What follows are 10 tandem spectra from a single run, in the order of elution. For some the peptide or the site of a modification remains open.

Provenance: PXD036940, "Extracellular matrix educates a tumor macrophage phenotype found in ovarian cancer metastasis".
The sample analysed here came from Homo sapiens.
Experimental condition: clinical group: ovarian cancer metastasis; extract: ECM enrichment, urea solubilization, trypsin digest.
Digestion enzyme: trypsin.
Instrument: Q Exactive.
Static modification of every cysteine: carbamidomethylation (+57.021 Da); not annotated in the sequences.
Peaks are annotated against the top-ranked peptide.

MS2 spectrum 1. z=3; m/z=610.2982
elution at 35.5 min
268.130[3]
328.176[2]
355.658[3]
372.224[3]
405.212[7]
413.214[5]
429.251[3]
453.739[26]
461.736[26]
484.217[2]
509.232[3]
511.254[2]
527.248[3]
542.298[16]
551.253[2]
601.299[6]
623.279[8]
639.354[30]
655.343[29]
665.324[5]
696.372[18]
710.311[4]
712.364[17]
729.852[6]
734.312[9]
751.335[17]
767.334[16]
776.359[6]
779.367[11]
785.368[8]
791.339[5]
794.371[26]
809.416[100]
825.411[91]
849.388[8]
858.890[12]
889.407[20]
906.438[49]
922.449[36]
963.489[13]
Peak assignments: 372.224 -> y4, 429.251 -> y5, 542.298 -> y6, 655.343 -> y7, 328.176 -> y7++, 712.364 -> y8, 825.411 -> y9, 413.214 -> y9++, 922.449 -> y10, 461.736 -> y10++, 665.324 -> b8, 779.367 -> b9, 889.407 -> b11-H2O, 268.130 -> internal GPP[+15.9949], 484.217 -> internal PSGNAG
Hits:
#1 VGPP[+15.9949]GPSGNAGPP[+15.9949]GP[+15.9949]P[+15.9949]GPAGK | less likely, 25%
#2 VGPP[+15.9949]GPSGNAGP[+15.9949]PGP[+15.9949]P[+15.9949]GPAGK | less likely, 5%
#3 something else | more likely than not, 70%
Positional isomers that this scan does not fully resolve.

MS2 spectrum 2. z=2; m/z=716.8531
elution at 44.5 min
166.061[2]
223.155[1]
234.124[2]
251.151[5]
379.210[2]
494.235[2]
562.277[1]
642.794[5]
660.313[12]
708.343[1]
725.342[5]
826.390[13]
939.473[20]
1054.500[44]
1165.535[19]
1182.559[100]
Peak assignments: 562.277 -> y4, 725.342 -> y5, 826.390 -> y6, 939.473 -> y7, 1054.500 -> y8, 1182.559 -> y9, 660.313 -> y10++, 251.151 -> b2, 379.210 -> b3, 494.235 -> b4, 1165.535 -> y9-NH3, 223.155 -> a2, 708.343 -> prec-NH3++
Hits:
#1 IHQN[+0.9840]ITYQVCR | almost certain, 99%

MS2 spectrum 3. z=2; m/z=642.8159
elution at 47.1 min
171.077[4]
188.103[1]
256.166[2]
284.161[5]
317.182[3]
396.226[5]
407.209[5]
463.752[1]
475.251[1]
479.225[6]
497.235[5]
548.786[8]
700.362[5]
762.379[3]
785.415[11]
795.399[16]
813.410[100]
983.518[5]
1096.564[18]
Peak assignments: 317.182 -> y3, 475.251 -> y5, 700.362 -> y8, 813.410 -> y9, 407.209 -> y9++, 463.752 -> y10++, 983.518 -> y11, 1096.564 -> y12, 548.786 -> y12++, 795.399 -> y9-H2O, 171.077 -> internal P[+15.9949]G, 284.161 -> internal P[+15.9949]GL, 497.235 -> internal P[+15.9949]GPAGT
Hits:
#1 GMP[+15.9949]GLP[+15.9949]GPAGTP[+15.9949]GK | more likely than not, 75%
#2 something else | less likely, 25%

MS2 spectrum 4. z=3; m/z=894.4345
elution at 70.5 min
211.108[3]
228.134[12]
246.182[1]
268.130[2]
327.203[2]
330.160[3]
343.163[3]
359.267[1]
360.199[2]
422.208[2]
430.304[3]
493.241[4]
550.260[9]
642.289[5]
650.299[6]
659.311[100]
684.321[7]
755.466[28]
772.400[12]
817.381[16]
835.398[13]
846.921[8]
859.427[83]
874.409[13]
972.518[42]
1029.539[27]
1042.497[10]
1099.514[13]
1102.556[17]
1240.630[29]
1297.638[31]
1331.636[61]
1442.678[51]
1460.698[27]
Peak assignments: 360.199 -> y3, 659.311 -> y6, 330.160 -> y6++, 772.400 -> y7, 859.427 -> y8, 972.518 -> y9, 1029.539 -> y10, 1240.630 -> y12, 1297.638 -> y13, 846.921 -> y17++, 343.163 -> b4, 835.398 -> b9, 642.289 -> y6-NH3, 268.130 -> b3-H2O, 422.208 -> b5-H2O, 817.381 -> b9-H2O, 874.409 -> b10-H2O, 211.108 -> internal PP[+15.9949], 493.241 -> internal PP[+15.9949]GPQ, 550.260 -> internal PP[+15.9949]GPQG
Hits:
#1 GDIGPP[+15.9949]GPQGPP[+15.9949]GPQGPNGLSIP[+15.9949]GEQGR | less likely, 35%
#2 something else | more likely than not, 65%

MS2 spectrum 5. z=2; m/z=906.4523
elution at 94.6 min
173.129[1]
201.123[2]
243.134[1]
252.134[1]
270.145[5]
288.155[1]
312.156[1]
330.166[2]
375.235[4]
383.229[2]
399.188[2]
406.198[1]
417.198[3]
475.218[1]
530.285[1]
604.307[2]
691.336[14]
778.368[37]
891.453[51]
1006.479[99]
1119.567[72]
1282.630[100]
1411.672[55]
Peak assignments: 375.235 -> y3, 604.307 -> y5, 691.336 -> y6, 778.368 -> y7, 891.453 -> y8, 1006.479 -> y9, 1119.567 -> y10, 1282.630 -> y11, 1411.672 -> y12, 201.123 -> b2, 288.155 -> b3, 530.285 -> b5, 270.145 -> b3-H2O, 383.229 -> b4-H2O, 173.129 -> a2, 243.134 -> internal LE, 312.156 -> internal SLE-H2O, 330.166 -> internal SLE, 406.198 -> internal LEY, 417.198 -> internal SSLE
Hits:
#1 LSSLEYLDLSSNN[+0.9840]LSR | more likely than not, 70%
#2 LSSLEYLDLSSN[+0.9840]NLSR | less likely, 30%
Positional isomers that this scan does not fully resolve.

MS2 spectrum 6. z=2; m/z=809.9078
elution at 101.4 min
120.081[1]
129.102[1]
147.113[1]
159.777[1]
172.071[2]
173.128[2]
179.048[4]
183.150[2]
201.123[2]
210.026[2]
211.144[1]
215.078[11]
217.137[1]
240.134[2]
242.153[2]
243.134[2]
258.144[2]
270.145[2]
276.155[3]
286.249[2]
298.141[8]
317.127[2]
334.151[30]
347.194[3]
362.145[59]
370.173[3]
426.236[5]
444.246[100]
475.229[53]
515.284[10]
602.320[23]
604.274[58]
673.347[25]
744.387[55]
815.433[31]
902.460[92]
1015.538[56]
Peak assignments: 147.113 -> y1, 276.155 -> y2, 347.194 -> y3, 444.246 -> y4, 515.284 -> y5, 602.320 -> y6, 673.347 -> y7, 744.387 -> y8, 815.433 -> y9, 902.460 -> y10, 1015.538 -> y11, 215.078 -> b2, 362.145 -> b3, 475.229 -> b4, 604.274 -> b5, 129.102 -> y1-H2O, 258.144 -> y2-H2O, 426.236 -> y4-H2O, 334.151 -> a3, 173.128 -> internal LS-CO, 201.123 -> internal LS, 240.134 -> internal APA, 243.134 -> internal LE, 298.141 -> internal PAE, 120.081 -> F immonium
Hits:
#1 [+43.0058]-GNFLELSAAASAPAEK | highly likely, 90%

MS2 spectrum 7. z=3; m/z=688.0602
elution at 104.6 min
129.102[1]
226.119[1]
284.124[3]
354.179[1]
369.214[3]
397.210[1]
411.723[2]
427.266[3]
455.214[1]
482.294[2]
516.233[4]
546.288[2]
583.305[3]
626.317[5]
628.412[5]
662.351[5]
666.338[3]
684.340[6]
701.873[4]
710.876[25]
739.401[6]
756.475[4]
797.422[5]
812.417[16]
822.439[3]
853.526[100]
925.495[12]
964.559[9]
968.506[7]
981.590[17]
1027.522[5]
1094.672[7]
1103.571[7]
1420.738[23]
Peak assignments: 628.412 -> y5, 756.475 -> y6, 853.526 -> y7, 427.266 -> y7++, 981.590 -> y8, 1094.672 -> y9, 626.317 -> b5, 739.401 -> b6, 968.506 -> b8, 964.559 -> y8-NH3, 822.439 -> b7-H2O, 411.723 -> b7-H2O++, 129.102 -> a1, 226.119 -> internal QP, 354.179 -> internal QPQ, 455.214 -> internal PEDI
Hits:
#1 [+43.0058]-LKPEDITQIQPQQLVLR | less likely, 35%
#2 something else | more likely than not, 65%

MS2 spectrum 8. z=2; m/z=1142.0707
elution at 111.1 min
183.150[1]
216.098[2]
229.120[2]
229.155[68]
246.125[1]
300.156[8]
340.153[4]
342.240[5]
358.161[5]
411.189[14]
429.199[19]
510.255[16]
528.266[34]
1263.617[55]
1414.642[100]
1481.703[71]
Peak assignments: 229.155 -> y2, 342.240 -> y3, 229.120 -> b2, 358.161 -> b3, 429.199 -> b4, 528.266 -> b5, 1263.617 -> b11, 1481.703 -> b13, 340.153 -> b3-H2O, 411.189 -> b4-H2O, 510.255 -> b5-H2O, 216.098 -> internal NT, 300.156 -> internal VEA
Hits:
#1 EVEAVIPDHCIFASNTSALPI | highly likely, 90%

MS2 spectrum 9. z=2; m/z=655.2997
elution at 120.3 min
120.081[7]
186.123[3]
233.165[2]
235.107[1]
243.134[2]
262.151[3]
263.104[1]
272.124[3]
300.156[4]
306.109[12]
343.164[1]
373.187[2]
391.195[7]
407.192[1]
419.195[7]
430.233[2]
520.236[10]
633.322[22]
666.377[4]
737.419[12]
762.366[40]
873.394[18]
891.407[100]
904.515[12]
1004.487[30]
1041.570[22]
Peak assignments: 262.151 -> y2, 391.195 -> y3, 520.236 -> y4, 633.322 -> y5, 762.366 -> y6, 891.407 -> y7, 1004.487 -> y8, 306.109 -> b2, 419.195 -> b3, 373.187 -> y3-H2O, 873.394 -> y7-H2O, 243.134 -> internal LE, 120.081 -> F immonium
Hits:
#1 [+43.0058]-DFLEELEESR | highly likely, 85%
#2 something else | less likely, 15%

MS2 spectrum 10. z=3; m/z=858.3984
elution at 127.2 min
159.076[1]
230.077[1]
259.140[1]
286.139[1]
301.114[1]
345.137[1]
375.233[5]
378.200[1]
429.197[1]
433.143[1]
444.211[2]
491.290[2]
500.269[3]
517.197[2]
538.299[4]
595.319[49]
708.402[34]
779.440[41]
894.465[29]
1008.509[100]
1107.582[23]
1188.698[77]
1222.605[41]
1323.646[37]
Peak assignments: 375.233 -> y3, 538.299 -> y4, 595.319 -> y5, 708.402 -> y6, 779.440 -> y7, 894.465 -> y8, 1008.509 -> y9, 1107.582 -> y10, 1222.605 -> y11, 1323.646 -> y12, 159.076 -> b2, 444.211 -> b5, 259.140 -> y2-NH3, 230.077 -> internal ND, 286.139 -> internal AVD, 301.114 -> internal NDA
Hits:
#1 SAVDAMDFINDATDVNDALGYVTR | almost certain, 99%